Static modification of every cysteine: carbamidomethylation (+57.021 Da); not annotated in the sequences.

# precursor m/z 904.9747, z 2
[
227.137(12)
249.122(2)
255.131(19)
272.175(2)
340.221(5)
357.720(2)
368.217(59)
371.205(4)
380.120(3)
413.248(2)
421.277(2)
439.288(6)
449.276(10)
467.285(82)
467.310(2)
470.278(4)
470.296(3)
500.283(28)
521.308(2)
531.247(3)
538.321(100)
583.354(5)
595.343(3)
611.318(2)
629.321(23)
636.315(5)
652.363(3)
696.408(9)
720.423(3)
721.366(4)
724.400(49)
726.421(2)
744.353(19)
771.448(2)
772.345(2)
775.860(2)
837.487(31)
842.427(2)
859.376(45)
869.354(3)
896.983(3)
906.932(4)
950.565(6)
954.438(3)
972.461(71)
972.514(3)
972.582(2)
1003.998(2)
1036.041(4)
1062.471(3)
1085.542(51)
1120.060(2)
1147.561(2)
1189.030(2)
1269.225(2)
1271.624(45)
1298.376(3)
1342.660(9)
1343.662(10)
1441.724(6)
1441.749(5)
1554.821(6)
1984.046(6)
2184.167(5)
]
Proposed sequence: [Acetyl]-ANMARTGDIIHLNVGGK (0.90)
Elemental formula: C76H129N25O24S
Share of listed intensity explained: 43%
Bond coverage: 4 of 16
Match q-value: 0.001
Protein match: BTB/POZ domain-containing protein KCTD3 (SHKBP1, A0A673WV42)
Location: 2-18
Residues whose order the peaks leave open: A1-G7, H11-K17
Peak labels:
467.285,y9-NH3 2+
724.400,y7
744.353,b7
837.487,y8
859.376,b8
950.565,y9
954.438,b9-H2O
972.461,b9
1085.542,b10

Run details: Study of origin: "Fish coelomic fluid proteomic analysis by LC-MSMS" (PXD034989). Proteins were cut into peptides with trypsin. Source instrument: timsTOF Pro.